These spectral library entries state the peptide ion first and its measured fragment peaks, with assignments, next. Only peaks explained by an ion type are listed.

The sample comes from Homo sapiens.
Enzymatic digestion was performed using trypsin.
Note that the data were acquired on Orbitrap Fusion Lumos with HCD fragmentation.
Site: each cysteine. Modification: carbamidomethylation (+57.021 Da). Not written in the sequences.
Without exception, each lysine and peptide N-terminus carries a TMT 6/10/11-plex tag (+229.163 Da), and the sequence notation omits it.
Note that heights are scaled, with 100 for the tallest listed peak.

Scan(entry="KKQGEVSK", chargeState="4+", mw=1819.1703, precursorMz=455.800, peakList=[(230.1699, 100, "whole tag"), (358.2556, 11, "b3+++"), (376.2757, 31, "y1+"), (420.2749, 65, "b5+++"), (451.2983, 12, "precursor-H2O++++"), (451.5465, 20, "precursor-NH3++++"), (453.2953, 10, "b6+++"), (463.3083, 51, "y2+"), (562.3768, 29, "y3+"), (617.3792, 10, "y7++"), (629.9082, 30, "b5++"), (722.9576, 10, "b7++"), (748.4424, 22, "y5+")])
Confidence in the match: 99%

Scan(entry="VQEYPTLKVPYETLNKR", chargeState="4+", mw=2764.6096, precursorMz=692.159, peakList=[(136.0755, 36, "Y immonium"), (175.1189, 31, "y1+"), (230.1705, 100, "whole tag"), (329.2402, 23, "b1+"), (430.7812, 38, "y5++"), (457.3021, 20, "b2+"), (586.3450, 54, "b3+"), (625.3625, 43, "y8++"), (669.4521, 14, "int(PTLK)"), (673.0831, 33, "y13+++"), (687.6590, 15, "precursor-H2O++++"), (687.9124, 23, "precursor-NH3++++"), (709.4294, 44, "b8++"), (749.4061, 47, "b4+"), (758.9641, 37, "b9++"), (813.1401, 15, "y16+++"), (853.5243, 19, "y10++"), (864.5082, 16, "b16+++"), (947.5111, 16, "b6+"), (953.5464, 16, "b12++"), (1009.1196, 30, "y13++"), (1060.6013, 16, "b7+"), (1232.6910, 16, "y8-NH3+"), (1249.7179, 56, "y8+")])
Confidence in the match: 99%

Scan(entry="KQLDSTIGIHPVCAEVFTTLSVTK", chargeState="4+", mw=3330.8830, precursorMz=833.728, peakList=[(110.0707, 28, "H immonium"), (120.0801, 16, "F immonium"), (230.1693, 24, "whole tag"), (376.2751, 38, "y1+"), (472.3022, 19, "b4++"), (477.3230, 76, "y2+"), (517.9802, 29, "b10+++"), (557.2387, 16, "int(PVCAE)"), (566.3421, 11, "b6++"), (576.3906, 39, "y3+"), (583.3539, 13, "b12+++"), (583.6893, 20, "b12+++ 13C"), (622.8846, 10, "b7++"), (636.6970, 16, "b13+++"), (637.0308, 25, "b13+++ 13C"), (651.3943, 84, "b8++"), (660.3751, 12, "b14+++"), (660.7094, 21, "b14+++ 13C"), (663.4227, 88, "y4+"), (703.3899, 100, "b15+++"), (707.9362, 55, "b9++"), (736.4138, 45, "b16+++"), (785.4367, 11, "b17+++"), (877.5523, 25, "y6+"), (943.5963, 11, "b4+"), (978.6004, 22, "y7+"), (1054.5796, 33, "b15++"), (1104.1134, 21, "b16++"), (1125.6735, 17, "y8+"), (1414.8622, 14, "b9+")])
Confidence in the match: 99%

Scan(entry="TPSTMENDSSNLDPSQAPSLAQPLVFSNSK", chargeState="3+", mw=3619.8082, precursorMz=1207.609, peakList=[(185.0911, 6, "int(PS)"), (230.1695, 13, "whole tag"), (280.1657, 10, "int(PSL-H2O)"), (295.1390, 10, "int(PSQ-H2O)"), (298.1760, 8, "int(PSL)"), (313.1498, 13, "int(PSQ)"), (331.2184, 13, "b1+"), (369.2146, 12, "int(APSL)"), (376.2755, 8, "y1+"), (384.1891, 18, "int(PSQA)"), (463.3097, 11, "y2+"), (497.2741, 11, "int(PSLAQ)"), (560.8326, 7, "y8++"), (577.3509, 15, "y3+"), (616.3433, 7, "b4+"), (664.3824, 22, "y4+"), (747.3942, 14, "b5+"), (811.4503, 50, "y5+"), (876.4325, 14, "b6+"), (910.5156, 16, "y6+"), (990.4673, 6, "b7+"), (1023.5970, 7, "y7+"), (1103.6470, 5, "y8-NH3+"), (1105.4978, 21, "b8+"), (1120.6556, 100, "y8+"), (1192.5432, 7, "b9+"), (1231.6743, 11, "y9-NH3+"), (1248.7126, 9, "y9+"), (1279.5735, 5, "b10+"), (1319.7545, 16, "y10+"), (1393.6123, 13, "b11+"), (1506.6880, 10, "b12+"), (1616.9160, 18, "y13+"), (1621.7101, 28, "b13+")])
Confidence in the match: 99%

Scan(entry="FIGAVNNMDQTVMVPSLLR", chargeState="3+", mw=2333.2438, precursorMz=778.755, peakList=[(120.0805, 13, "F immonium"), (175.1186, 22, "y1+"), (229.0928, 10, "int(NN)"), (230.1700, 24, "whole tag"), (298.1764, 9, "int(PSL)"), (377.2393, 18, "b1+"), (490.3230, 23, "b2+"), (547.3457, 25, "b3+"), (568.3470, 15, "y5-NH3+"), (585.3729, 86, "y5+"), (590.3879, 13, "a4+"), (618.3817, 90, "b4+"), (684.4409, 30, "y6+"), (717.4496, 70, "b5+"), (815.4810, 100, "y7+"), (831.4924, 42, "b6+"), (914.5483, 47, "y8+"), (945.5354, 46, "b7+"), (1015.5947, 34, "y9+"), (1076.5754, 18, "b8+"), (1143.6523, 15, "y10+"), (1191.6013, 23, "b9+"), (1258.6821, 15, "y11+"), (1259.6810, 15, "y11+ 13C")])
Confidence in the match: 99%